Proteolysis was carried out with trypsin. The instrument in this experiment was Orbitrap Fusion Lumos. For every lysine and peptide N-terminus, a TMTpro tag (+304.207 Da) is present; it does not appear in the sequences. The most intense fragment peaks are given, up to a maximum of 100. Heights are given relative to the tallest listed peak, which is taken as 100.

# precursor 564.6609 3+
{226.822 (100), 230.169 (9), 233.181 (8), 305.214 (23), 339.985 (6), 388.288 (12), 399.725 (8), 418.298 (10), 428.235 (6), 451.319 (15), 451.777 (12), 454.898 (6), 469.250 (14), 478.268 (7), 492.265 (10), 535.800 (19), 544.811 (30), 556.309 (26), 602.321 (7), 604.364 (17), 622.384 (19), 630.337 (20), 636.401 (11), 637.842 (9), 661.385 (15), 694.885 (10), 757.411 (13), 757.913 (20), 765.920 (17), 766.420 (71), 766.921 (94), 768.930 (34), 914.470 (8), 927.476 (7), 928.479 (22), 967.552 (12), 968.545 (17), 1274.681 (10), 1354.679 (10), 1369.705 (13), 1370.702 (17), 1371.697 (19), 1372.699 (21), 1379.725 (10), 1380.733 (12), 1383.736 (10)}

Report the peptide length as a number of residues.
10 residues in total.

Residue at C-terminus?
Lysine (K)

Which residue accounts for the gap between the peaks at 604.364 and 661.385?
The two peaks differ by 57.021; this matches glycine (G), residue mass 57.021.

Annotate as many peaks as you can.
| m/z | ion |
|---|---|
| 451.319 | y1+ |
| 451.777 | y5++ |
| 544.811 | y7++ |
| 602.321 | y8++ |
| 1274.681 | y9+ |
| 637.842 | y9++ |
| 418.298 | b1+ |
| 604.364 | b3+ |
| 661.385 | b4+ |
| 927.476 | b6+ |
| 535.800 | y7-H2O++ |
| 305.214 | whole tag |

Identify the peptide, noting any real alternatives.
IAN[Deamidated]GEHTGRK
Certainty: 99%

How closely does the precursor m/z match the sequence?
Computed m/z 564.6610, giving -0.2 ppm error.